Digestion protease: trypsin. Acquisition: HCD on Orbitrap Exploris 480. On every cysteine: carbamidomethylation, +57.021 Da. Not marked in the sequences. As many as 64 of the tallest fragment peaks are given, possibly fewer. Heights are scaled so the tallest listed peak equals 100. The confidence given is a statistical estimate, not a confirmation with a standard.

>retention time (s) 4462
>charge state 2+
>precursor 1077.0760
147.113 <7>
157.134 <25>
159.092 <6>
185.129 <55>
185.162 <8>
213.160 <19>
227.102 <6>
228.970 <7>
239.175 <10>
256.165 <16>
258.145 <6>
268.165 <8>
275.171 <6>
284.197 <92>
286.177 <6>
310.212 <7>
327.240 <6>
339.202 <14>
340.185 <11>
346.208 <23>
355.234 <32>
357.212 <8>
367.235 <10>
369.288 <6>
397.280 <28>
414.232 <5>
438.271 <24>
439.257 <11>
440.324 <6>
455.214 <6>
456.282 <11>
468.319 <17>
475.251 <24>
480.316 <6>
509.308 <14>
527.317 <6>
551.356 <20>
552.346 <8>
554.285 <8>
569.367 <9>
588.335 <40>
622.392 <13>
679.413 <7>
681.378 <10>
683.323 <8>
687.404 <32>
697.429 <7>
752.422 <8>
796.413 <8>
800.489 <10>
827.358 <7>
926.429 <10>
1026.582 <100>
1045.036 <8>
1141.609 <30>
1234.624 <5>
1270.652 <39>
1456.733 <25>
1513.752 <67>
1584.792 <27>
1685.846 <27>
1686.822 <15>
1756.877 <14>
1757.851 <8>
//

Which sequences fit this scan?
AIVLATAGWEDPEIVLEAQK
Confidence: 0.99

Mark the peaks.
y1	147.113
a2	157.134
immonium W	159.092
b2	185.129
internal IV	213.160
internal PE	227.102
y2-NH3	258.145
internal LAT-H2O	268.165
y2	275.171
b3	284.197
internal LAT	286.177
internal PEI	340.185
y3	346.208
internal LATA	357.212
a4	369.288
b4	397.280
internal PEIV	439.257
a5	440.324
internal DPEI	455.214
b5	468.319
y4	475.251
b6-H2O	551.356
b6	569.367
y5	588.335
b7-H2O	622.392
b8-H2O	679.413
internal PEIVLE	681.378
y6	687.404
b8	697.429
y7	800.489
y9	1026.582
y10	1141.609
y11	1270.652
y12	1456.733
y13	1513.752
y14	1584.792
y15	1685.846
y16	1756.877

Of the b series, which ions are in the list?
b2, b3, b4, b5, b6 and b8.

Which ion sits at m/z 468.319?
At m/z 468.319 the ion is b5, which denotes the first 5 residues (AIVLA), charge 1+.

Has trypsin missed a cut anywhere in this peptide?
Zero.